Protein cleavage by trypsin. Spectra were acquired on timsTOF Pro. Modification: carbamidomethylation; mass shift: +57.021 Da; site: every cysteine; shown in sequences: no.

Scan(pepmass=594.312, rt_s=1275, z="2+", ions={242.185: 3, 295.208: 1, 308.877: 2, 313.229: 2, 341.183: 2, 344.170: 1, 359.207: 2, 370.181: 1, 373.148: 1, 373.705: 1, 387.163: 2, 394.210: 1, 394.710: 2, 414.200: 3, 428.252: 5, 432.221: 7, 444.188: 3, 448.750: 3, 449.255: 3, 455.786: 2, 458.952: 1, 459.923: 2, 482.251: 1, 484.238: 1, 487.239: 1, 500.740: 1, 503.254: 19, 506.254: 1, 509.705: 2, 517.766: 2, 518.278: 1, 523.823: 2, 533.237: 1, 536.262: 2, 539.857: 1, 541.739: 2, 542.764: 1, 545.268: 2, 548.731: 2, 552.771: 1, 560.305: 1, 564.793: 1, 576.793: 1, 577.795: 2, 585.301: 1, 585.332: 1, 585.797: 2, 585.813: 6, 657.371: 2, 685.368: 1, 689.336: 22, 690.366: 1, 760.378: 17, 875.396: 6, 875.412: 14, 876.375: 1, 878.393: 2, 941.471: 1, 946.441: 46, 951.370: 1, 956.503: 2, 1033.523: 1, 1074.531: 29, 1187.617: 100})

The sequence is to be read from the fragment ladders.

With a charge of 2+, the precursor at m/z 594.312 amounts to 1186.609 Da as a neutral molecule.

Start at 19.018 (water plus a proton) and follow the y series from the C-terminus:
y? 432.221: +413.203 = an unassigned stretch
y? 503.254: +71.033 = A
y? 689.336: +186.082 = W
y? 760.378: +71.042 = A
y? 875.396: +115.018 = D
y? 946.441: +71.045 = A
y? 1074.531: +128.090 = K
MH+ exceeds the last y ion by 113.09, corresponding to L/I

b series, read from the N-terminus, starting from a proton (1.007):
b2 242.185: +241.178 = a gap, perhaps K + L/I
b3 313.229: +71.044 = A
b4 428.252: +115.023 = D
b6 685.368: +257.116 = a gap, perhaps A + W, or E + Q

Result: LKADAWA<gap 413.203>, incomplete where a mass is shown. Mass does not tell L from I, so L stands for either.

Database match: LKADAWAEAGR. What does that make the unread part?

EAGR accounts for the 413.203 gap (calc. 413.202).
The peptide's calculated mass is 1186.609 Da.

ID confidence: 99%
Fragment assignments:
ion	m/z
b2	242.185
b3-H2O	295.208
b3	313.229
int. DAW	373.148
b4	428.252
y4	432.221
int. ADAW	444.188
y5	503.254
p-H2O++	585.301
p-NH3++	585.797
a6	657.371
b6	685.368
y6	689.336
y7	760.378
y8	875.396
y9	946.441
y10	1074.531
p	1187.617